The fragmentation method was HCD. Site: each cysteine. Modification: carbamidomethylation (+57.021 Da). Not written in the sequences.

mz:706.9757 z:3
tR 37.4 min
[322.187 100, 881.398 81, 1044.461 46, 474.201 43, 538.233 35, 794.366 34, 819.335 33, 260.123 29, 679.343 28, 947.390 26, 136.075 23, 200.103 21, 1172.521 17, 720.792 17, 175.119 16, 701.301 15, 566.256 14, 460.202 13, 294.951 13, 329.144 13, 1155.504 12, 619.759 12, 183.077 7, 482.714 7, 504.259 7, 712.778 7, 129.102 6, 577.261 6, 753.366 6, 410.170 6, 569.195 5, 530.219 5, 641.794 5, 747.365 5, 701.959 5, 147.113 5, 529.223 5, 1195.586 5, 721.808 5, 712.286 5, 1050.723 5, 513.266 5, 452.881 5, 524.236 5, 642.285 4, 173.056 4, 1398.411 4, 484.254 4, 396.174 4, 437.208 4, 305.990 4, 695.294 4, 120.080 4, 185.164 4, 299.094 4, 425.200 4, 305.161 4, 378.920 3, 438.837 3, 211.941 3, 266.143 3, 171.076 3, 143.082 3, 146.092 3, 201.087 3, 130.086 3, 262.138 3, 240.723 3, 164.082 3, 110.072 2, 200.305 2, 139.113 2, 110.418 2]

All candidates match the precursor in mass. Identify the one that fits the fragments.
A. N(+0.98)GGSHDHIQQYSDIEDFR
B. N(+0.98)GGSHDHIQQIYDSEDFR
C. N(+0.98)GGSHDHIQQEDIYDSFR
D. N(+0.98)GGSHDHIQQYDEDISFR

Candidate A. Totals of matched b and y ions: 17 for A, 13 for B, 12 for C and 13 for D.

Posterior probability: 99%
Peak assignments: y1 = 175.12 | y2 = 322.19 | y4 = 566.26 | y5 = 679.34 | y6 = 794.37 | y7 = 881.40 | y8 = 1044.46 | y9 = 1172.52 | b2 = 173.06 | b6 = 569.20 | b8 = 819.34 | b8^2 = 410.17 | b9 = 947.39 | b9^2 = 474.20 | b10^2 = 538.23 | b11^2 = 619.76 | b13^2 = 720.79 | y2-NH3 = 305.16 | y10-NH3^2 = 642.29 | b4-H2O = 299.09 | b10-H2O^2 = 529.22 | prec-NH3^3 = 701.30 | imm H = 110.07 | imm F = 120.08 | imm Y = 136.08